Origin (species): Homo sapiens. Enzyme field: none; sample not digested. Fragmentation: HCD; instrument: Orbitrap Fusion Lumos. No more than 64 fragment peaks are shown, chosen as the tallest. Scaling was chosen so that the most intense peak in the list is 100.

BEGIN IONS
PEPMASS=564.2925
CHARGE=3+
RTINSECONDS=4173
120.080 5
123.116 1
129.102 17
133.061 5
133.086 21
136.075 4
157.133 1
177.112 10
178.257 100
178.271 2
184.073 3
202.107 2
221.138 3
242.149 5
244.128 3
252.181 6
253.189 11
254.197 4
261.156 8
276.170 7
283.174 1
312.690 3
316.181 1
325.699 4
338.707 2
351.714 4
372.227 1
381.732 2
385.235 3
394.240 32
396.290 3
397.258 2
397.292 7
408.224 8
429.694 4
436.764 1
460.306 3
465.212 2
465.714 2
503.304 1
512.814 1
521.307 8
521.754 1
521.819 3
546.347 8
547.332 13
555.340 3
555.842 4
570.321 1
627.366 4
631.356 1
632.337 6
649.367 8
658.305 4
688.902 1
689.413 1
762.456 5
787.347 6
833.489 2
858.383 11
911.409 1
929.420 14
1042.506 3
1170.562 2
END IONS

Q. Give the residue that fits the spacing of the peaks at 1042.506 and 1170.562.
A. Between the peaks lies a gap of 128.056, matching glutamine (Q), for which the residue mass is 128.059.

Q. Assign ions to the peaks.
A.
* 120.08 = immonium F
* 133.06 = y(1)
* 244.13 = y(2)-NH3
* 261.16 = y(2)
* 381.73 = y(6)++
* 408.22 = y(3)
* 429.69 = b(8)++
* 465.21 = b(9)++
* 465.71 = b(9)++ iso1
* 521.31 = y(4)
* 521.75 = b(10)++
* 632.34 = y(5)-NH3
* 649.37 = y(5)
* 658.31 = b(6)
* 762.46 = y(6)
* 787.35 = b(7)
* 833.49 = y(7)
* 858.38 = b(8)
* 911.41 = b(9)-H2O
* 929.42 = b(9)
* 1042.51 = b(10)
* 1170.56 = b(11)

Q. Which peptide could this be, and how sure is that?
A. DDEKVAEAALQIFKN
Probability correct: 99%